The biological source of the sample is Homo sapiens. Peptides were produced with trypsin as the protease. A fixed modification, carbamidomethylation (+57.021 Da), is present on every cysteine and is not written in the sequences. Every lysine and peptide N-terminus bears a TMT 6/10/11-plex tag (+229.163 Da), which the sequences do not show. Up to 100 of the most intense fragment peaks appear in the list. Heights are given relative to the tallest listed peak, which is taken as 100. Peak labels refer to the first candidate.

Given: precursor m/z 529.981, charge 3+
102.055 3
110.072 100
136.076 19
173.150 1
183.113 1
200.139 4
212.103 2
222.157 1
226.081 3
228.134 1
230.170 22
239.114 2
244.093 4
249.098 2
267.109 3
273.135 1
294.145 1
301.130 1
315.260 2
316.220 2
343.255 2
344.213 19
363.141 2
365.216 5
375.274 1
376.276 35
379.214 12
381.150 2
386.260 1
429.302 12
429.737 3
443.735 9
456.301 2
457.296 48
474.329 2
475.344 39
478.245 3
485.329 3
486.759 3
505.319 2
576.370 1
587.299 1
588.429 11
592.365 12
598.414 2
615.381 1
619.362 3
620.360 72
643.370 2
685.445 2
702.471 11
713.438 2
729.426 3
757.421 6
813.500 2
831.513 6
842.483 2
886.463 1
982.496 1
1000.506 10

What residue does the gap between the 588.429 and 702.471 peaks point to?
Difference 114.042, in line with asparagine (N) (residue mass 114.043).

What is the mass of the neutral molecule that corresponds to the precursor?
(m/z − 1.00728) × 3 = 1586.921 Da.

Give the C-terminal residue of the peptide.
K, lysine.

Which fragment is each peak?
y1 +K (376.28), y2 +V (475.34), y3 +I (588.43), y4 +N (702.47), y5 +E (831.51), b1 +N (344.21), b2 +L (457.30), b3 +Y (620.36), b4 +H (757.42), b4(2+) (379.21), b5 +E (886.46), b5(2+) (443.74), b6 +N (1000.51), y4-17 (685.45), y5-18 (813.50), b6-18 (982.50), a1 (316.22), a2 (429.30), a3 (592.37), a4 (729.43), internal NI-28 (200.14), internal EN-18 (226.08), internal NI (228.13), internal HE-28 (239.11), internal EN (244.09), internal HE-18 (249.10), internal HE (267.11), internal YH-28 (273.14), internal YH (301.13), internal HEN-18 (363.14), internal HEN (381.15), immonium E (102.06), immonium H (110.07), immonium Y (136.08), intact tag (230.17)

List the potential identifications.
NLYHENIVK (prob. 0.99)

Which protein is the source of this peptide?
Tyrosine-protein kinase JAK1 (JAK1, P23458), residues 931 to 939.

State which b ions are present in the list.
b1, b2, b3, b4, b5 and b6.

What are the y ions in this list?
y1, y2, y3, y4 and y5.